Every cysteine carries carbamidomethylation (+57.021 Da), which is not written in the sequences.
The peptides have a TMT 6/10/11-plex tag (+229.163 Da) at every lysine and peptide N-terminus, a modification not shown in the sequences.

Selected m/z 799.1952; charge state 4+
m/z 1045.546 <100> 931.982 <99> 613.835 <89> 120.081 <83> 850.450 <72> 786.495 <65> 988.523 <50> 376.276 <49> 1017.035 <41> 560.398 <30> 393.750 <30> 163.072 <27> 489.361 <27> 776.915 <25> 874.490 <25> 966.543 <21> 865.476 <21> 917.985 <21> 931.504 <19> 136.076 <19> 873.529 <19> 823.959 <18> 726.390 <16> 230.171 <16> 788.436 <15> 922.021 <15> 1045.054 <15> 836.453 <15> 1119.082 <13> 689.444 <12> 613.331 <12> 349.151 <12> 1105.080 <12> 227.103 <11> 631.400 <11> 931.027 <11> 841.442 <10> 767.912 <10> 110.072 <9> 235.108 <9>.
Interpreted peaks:
y1+	376.28
y2+	489.36
y3+	560.40
y4+	689.44
y5+	786.50
y5++	393.75
y6+	873.53
b13++	788.44
b14++	823.96
b15++	874.49
b16++	931.03
b17++	966.54
b15-H2O++	865.48
b16-H2O++	922.02
b19-NH3++	1045.05
imm. H	110.07
whole tag	230.17
Possible identities:
1. NAQAPLALTESHLATLASSSQSPEAIK, good, 90%
PTMs: only the fixed ones; Chemical formula: C133[13C]8H235N35[15N]2O46; Calculated monoisotopic mass: 3192.7396 Da; Intensity explained: 34%; From protein: Dual E2 ubiquitin-conjugating enzyme/E3 ubiquitin-protein ligase BIRC6 (Birc6, A0A0G2JZ53); Neutral mass: 3192.752 Da; Residues whose order the peaks leave open: N1-L13, S18-Q21

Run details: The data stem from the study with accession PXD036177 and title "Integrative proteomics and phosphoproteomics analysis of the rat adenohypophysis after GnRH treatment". Sampled organism(s): Rattus norvegicus. Cleavage enzyme: trypsin. How were the spectra acquired? On Q Exactive HF, using HCD.